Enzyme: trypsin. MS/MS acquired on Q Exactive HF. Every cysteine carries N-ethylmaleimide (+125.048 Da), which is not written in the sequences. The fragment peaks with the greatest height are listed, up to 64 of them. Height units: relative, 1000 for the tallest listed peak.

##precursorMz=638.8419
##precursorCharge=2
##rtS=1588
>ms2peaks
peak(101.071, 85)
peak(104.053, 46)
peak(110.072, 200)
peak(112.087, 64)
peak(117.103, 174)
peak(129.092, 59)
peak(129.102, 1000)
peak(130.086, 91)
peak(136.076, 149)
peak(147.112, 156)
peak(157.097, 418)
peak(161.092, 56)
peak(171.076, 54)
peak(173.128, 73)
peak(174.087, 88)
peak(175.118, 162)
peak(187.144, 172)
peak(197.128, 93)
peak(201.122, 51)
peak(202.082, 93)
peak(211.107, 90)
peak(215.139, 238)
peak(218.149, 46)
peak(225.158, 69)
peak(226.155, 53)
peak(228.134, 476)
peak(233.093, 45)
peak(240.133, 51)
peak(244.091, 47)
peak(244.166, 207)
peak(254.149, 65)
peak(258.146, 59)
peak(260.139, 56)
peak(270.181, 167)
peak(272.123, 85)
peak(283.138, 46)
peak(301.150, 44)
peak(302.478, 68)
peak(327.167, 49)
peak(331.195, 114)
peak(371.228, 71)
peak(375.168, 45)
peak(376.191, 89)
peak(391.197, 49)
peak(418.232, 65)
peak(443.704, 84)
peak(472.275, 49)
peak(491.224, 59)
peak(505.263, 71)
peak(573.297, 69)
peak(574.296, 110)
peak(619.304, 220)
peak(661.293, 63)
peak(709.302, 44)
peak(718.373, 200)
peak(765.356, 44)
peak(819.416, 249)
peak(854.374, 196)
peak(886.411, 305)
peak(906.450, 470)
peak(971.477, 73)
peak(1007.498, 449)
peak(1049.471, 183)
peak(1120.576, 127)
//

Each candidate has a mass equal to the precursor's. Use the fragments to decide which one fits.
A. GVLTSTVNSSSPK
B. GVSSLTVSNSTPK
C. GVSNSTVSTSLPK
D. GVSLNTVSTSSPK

Which one? A, GVLTSTVNSSSPK. Counting the matched b and y ions gives 14 for A, 4 for B, 4 for C and 6 for D.

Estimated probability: 0.99
Interpreted peaks: a2 (129.102); y9 (906.450); y10 (1007.498); b2 (157.097); y8 (819.416); int(LT) (215.139); y6 (619.304); y2 (244.166); y7 (718.373); int(LT-CO) (187.144); b3 (270.181); y1 (147.112); y11 (1120.576); y3 (331.195); int(LT-H2O) (197.128); int(NS) (202.082); y1-NH3 (130.086); int(NS-CO) (174.087); int(SSP) (272.123); int(TV-CO) (173.128); b4 (371.228); y5 (505.263); y4 (418.232); y2-H2O (226.155); int(TV) (201.122); y6-H2O++ (301.150)